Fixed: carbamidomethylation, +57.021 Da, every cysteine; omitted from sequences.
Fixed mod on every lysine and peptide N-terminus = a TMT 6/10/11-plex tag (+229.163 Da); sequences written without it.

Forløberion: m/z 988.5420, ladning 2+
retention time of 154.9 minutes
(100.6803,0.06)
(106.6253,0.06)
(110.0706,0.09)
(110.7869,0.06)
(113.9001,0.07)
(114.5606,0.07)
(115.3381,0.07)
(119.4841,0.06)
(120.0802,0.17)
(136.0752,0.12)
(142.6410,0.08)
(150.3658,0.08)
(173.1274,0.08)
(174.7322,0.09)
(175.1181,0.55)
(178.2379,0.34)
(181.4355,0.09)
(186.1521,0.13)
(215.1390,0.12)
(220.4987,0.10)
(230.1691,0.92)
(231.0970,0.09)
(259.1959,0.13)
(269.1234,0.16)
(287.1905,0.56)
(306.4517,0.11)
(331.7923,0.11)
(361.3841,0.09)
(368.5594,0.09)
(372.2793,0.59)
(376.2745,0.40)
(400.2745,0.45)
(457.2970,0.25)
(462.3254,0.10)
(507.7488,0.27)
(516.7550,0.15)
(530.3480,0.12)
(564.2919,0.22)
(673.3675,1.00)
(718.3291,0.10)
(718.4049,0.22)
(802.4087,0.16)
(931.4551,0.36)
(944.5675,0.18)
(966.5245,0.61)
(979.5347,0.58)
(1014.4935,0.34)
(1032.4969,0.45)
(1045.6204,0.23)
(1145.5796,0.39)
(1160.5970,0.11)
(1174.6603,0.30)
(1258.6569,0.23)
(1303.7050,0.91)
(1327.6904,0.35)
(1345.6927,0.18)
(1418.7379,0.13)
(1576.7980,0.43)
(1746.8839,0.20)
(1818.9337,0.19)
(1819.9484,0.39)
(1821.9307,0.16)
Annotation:
175.12: y1 +R
718.40: y6
944.57: y8 +LI
1045.62: y9 +T
1174.66: y10 +E
1303.71: y11 +E
1418.74: y12 +D
1576.80: y14 +GT
287.19: b1 +G
400.27: b2 +I
457.30: b3 +G
673.37: b5 +TD
802.41: b6 +E
931.46: b7 +E
1032.50: b8 +T
1145.58: b9 +L
1258.66: b10 +I
1345.69: b11 +S
1014.49: b8-H2O
1327.69: b11-H2O
259.20: a1
372.28: a2
979.53: precursor-H2O++
215.14: TL internal
231.10: ET internal
230.17: whole tag
First choice: GIGTDEETLISILTER (99%)
PTMs: only the fixed ones
Molecular formula: C82[13C]4H147N20[15N]O31
Cleavages seen: 12 of 15
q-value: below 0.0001
Protein's organism: Felis catus
Neutral mass: 1975.069 Da

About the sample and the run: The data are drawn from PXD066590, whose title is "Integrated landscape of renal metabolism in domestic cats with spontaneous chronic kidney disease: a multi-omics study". The sample originates from Felis catus. The sample: material: kidney cortex. Digestion of the proteins employed trypsin. Spectra were acquired on Orbitrap Fusion Lumos.